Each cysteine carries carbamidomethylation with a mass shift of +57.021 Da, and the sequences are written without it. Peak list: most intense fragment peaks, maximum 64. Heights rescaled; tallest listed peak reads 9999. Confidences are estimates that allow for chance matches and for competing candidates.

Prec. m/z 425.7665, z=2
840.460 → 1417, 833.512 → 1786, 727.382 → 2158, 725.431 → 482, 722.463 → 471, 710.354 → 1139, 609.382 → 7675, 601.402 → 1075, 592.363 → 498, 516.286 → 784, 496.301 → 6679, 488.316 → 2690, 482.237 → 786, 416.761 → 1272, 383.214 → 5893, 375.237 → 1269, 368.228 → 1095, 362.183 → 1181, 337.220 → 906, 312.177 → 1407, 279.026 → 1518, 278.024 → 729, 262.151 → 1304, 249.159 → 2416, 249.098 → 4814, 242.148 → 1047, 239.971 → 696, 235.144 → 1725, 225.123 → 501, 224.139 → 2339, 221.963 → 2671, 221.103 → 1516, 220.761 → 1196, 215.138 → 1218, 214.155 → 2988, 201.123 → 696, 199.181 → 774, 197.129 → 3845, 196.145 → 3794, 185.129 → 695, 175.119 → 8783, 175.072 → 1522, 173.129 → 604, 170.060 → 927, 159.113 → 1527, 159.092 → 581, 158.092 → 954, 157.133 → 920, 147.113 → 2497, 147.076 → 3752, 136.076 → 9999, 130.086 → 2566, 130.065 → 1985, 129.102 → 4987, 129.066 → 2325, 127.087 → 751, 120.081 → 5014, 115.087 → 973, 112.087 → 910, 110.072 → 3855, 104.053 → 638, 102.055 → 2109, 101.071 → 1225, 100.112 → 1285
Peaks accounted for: y1 +R at 175.119, y2 +H at 312.177, y3 +A at 383.214, y4 +L at 496.301, y5 +L at 609.382, y6 +L at 722.463, b2 +QL at 242.148, y1-NH3 at 158.092, y5-NH3 at 592.363, b2-H2O at 224.139, b2-NH3 at 225.123, b3-H2O at 337.220, a1 at 101.071, a2 at 214.155, precursor-H2O++ at 416.761, Imm-H at 110.072, Imm-R-NH3 at 112.087
What it could be:
#1 QLLLAHR (confidence 0.99)
Modifications: none
Chemical formula: C38H67N13O9
Backbone bonds with an ion: 6 of 6
Neutral mass: 849.518 Da
Order not fixed by the main ion series: none

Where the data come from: The proteins underwent trypsin digestion. The spectra were recorded on Orbitrap Fusion. Fragments with a clear isotope pattern were recalculated as singly charged ions.